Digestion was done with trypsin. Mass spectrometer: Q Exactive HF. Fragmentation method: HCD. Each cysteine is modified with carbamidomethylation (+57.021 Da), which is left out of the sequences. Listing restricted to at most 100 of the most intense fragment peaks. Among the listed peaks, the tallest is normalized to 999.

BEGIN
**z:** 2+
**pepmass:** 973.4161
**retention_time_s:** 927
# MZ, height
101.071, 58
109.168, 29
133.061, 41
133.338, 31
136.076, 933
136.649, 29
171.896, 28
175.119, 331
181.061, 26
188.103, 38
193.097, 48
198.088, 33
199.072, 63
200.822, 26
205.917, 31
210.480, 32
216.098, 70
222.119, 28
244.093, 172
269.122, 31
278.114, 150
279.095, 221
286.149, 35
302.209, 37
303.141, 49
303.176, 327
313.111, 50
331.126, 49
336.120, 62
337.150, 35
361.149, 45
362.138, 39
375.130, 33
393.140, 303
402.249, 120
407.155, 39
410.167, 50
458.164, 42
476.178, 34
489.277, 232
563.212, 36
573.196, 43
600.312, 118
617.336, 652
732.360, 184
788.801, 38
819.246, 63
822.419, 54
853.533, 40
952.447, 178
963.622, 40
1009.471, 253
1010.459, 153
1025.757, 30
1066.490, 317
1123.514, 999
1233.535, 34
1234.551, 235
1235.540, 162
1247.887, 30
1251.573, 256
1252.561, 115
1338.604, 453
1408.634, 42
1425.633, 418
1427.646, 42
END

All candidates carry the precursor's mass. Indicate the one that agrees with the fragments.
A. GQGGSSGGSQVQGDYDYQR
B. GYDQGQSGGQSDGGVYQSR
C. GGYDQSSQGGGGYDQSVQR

Choice C, GGYDQSSQGGGGYDQSVQR. Totals of matched b and y ions: 2 for A, 3 for B and 15 for C.

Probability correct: 99%
What each peak is: 175.12 (y1+), 303.18 (y2+), 402.25 (y3+), 489.28 (y4+), 617.34 (y5+), 732.36 (y6+), 952.45 (y8+), 1009.47 (y9+), 1066.49 (y10+), 1123.51 (y11+), 1251.57 (y12+), 1338.60 (y13+), 1425.63 (y14+), 278.11 (b3+), 393.14 (b4+), 286.15 (y2-NH3+), 600.31 (y5-NH3+), 1234.55 (y12-NH3+), 375.13 (b4-H2O+), 188.10 (internal-QS-CO), 198.09 (internal-QS-H2O), 216.10 (internal-QS), 244.09 (internal-DQ), 279.10 (internal-YD), 313.11 (internal-DQS-H2O), 331.13 (internal-DQS), 336.12 (internal-GYD), 407.16 (internal-YDQ), 101.07 (imm(Q)), 136.08 (imm(Y))